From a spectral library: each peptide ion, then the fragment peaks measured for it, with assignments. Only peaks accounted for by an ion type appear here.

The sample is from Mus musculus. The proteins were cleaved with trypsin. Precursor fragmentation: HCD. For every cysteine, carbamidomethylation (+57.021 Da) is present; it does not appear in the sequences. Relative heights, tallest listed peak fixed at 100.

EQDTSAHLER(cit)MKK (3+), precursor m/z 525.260
102.055 : 30 a(1)
110.072 : 27 imm. H
129.102 : 100 y(1)-18
130.086 : 26 y(1)-17
147.113 : 41 y(1)
189.087 : 14 int TS
217.082 : 13 int DT
240.098 : 98 b(2)-18
260.142 : 26 int MK
275.208 : 22 y(2)
296.135 : 12 int SAH
355.125 : 15 b(3)-18
406.248 : 43 y(3)
471.765 : 16 y(7)(2+)
507.282 : 16 y(8)(2+)
542.283 : 19 y(9)-17(2+)
550.797 : 32 y(9)(2+)
601.322 : 27 y(10)(2+)
650.322 : 24 y(11)-17(2+)
658.833 : 29 y(11)(2+)
692.375 : 13 y(5)
714.350 : 12 y(12)-17(2+)
805.461 : 15 y(6)
Estimated confidence: 0.90

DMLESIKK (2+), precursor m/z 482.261
104.053 : 10 imm. M
129.102 : 61 y(1)-18
130.086 : 12 y(1)-17
147.113 : 17 y(1)
215.139 : 9 int LE-28
219.080 : 100 a(2)
229.064 : 6 b(2)-18
242.186 : 7 int IK
243.134 : 12 int LE
247.075 : 43 b(2)
275.208 : 24 y(2)
312.155 : 13 int LES-18
330.166 : 14 int LES
475.324 : 24 y(4)
586.356 : 10 y(5)-18
604.366 : 34 y(5)
717.450 : 51 y(6)
Estimated confidence: 0.99

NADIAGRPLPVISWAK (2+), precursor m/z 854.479
129.102 : 58 y(1)-18
130.086 : 22 y(1)-17
147.113 : 42 y(1)
158.092 : 15 a(2)
159.091 : 100 imm. W
183.149 : 13 int PL-28
186.087 : 42 b(2)
197.128 : 12 int PV
200.139 : 13 y(2)-18
201.123 : 18 y(2)-17
211.144 : 13 int PL
218.150 : 66 y(2)
301.114 : 32 b(3)
404.228 : 30 y(3)
414.197 : 16 b(4)
491.260 : 47 y(4)
552.811 : 18 b(11)(2+)
604.344 : 14 y(5)
698.356 : 18 b(7)
704.427 : 27 y(13)(2+)
800.468 : 13 y(7)
845.970 : 26 p-17(2+)
908.493 : 29 b(9)
1104.615 : 24 b(11)
1189.702 : 19 a(12)
1217.696 : 29 b(12)
1286.720 : 15 b(13)-18
1304.731 : 38 b(13)
1462.820 : 12 a(14)
1490.821 : 12 b(14)
1561.845 : 13 b(15)
Estimated confidence: 0.99

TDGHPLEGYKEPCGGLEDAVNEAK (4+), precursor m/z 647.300
102.055 : 66 imm. E
110.072 : 61 imm. H
129.102 : 62 y(1)-18
136.076 : 100 imm. Y
143.118 : 46 int GL-28
147.113 : 27 y(1)
171.113 : 25 int GL
195.087 : 29 int GH
200.139 : 32 y(2)-18
217.082 : 24 b(2)
218.150 : 49 y(2)
244.092 : 34 int NE
258.089 : 31 int PC
329.181 : 27 y(3)-18
383.167 : 41 a(4)
411.162 : 76 b(4)
444.209 : 18 y(4)-17
461.235 : 91 y(4)
560.305 : 55 y(5)
621.296 : 18 b(6)
631.341 : 49 y(6)
746.367 : 89 y(7)
750.338 : 23 b(7)
799.847 : 47 b(15)(2+)
857.396 : 33 y(8)-18
875.408 : 53 y(8)
970.426 : 27 b(9)
Estimated confidence: 0.99